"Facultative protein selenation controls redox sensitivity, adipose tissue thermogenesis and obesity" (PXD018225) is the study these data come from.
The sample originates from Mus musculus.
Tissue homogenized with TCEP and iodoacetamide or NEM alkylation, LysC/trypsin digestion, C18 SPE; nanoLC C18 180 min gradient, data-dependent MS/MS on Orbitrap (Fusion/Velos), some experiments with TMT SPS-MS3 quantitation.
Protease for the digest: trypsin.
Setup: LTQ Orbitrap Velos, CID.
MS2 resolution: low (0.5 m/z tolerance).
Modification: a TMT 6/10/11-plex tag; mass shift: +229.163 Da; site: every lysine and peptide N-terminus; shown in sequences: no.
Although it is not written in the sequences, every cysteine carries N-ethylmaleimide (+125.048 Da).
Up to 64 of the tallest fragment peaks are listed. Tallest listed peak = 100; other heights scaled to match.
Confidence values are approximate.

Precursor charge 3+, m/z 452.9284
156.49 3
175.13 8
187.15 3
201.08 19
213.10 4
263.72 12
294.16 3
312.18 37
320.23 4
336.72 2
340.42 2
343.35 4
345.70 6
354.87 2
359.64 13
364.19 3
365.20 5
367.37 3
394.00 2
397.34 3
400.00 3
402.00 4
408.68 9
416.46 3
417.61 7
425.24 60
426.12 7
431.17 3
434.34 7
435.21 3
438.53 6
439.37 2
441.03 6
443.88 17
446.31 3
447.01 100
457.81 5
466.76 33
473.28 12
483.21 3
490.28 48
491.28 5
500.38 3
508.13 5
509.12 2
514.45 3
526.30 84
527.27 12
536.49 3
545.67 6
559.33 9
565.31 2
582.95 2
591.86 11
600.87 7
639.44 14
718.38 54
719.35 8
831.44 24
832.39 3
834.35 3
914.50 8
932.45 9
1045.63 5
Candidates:
1. LFCLTLHR [secure]
Modifications: only the fixed ones; Formula: C60[13C]4H102N15[15N]O14S; Theoretical neutral mass: 1355.7587 Da; Matched intensity: 77%; Cleavages seen: 7 of 7; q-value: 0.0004; Source protein: Stalled ribosome sensor GCN1 (Gcn1, E9PVA8); Location: 53-60; Taxon: Mus musculus; Precursor neutral mass: 1355.763 Da
Explained peaks: 175.13 [y(1)+] | 263.72 [y(4)++] | 294.16 [y(2)-H2O+] | 312.18 [y(2)+] | 320.23 [y(5)++] | 343.35 [b(1)+] | 359.64 [b(3)++] | 425.24 [y(3)+] | 426.12 [y(3)+ 13C] | 434.34 [y(6)++] | 447.01 [p-H2O+++] | 466.76 [b(5)++] | 473.28 [b(2)-NH3+] | 490.28 [b(2)+] | 491.28 [b(2)+ 13C] | 526.30 [y(4)+] | 527.27 [y(4)+ 13C] | 591.86 [b(7)++] | 639.44 [y(5)+] | 718.38 [b(3)+] | 719.35 [b(3)+ 13C] | 831.44 [b(4)+] | 832.39 [b(4)+ 13C] | 914.50 [b(5)-H2O+] | 932.45 [b(5)+] | 1045.63 [b(6)+]